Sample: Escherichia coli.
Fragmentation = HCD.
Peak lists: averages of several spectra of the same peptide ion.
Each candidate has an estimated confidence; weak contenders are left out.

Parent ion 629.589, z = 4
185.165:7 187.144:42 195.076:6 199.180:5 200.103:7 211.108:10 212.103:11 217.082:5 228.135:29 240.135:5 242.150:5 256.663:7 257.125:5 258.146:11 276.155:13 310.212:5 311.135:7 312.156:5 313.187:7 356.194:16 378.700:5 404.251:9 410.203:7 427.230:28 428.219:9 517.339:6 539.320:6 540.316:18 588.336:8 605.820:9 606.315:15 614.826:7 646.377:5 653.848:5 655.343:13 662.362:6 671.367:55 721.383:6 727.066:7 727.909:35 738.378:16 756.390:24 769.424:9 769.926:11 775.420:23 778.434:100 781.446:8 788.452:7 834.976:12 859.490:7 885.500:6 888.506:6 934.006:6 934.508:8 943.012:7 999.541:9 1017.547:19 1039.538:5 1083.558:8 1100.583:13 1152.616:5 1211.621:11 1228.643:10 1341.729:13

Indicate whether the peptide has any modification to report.
Yes, namely carbamylation on M13.

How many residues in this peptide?
Residue count: 21.

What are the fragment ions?
211.11 b2-NH3+ | 228.14 b2+ | 258.15 y2-H2O+ | 276.16 y2+ | 313.19 int. QAI | 356.19 b3+ | 404.25 y3+ | 410.20 b4-NH3+ | 427.23 b4+ | 428.22 int. QAID | 517.34 y4+ | 540.32 b5+ | 646.38 y5+ | 655.34 b6+ | 738.38 b7-H2O+ | 756.39 b7+ | 775.42 y6+ | 888.51 y7+ | 999.54 y8-H2O+ | 1017.55 y8+

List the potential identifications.
VQQAIDTITLLQM[+43.0058]EIEELKEK
Conf.: very strong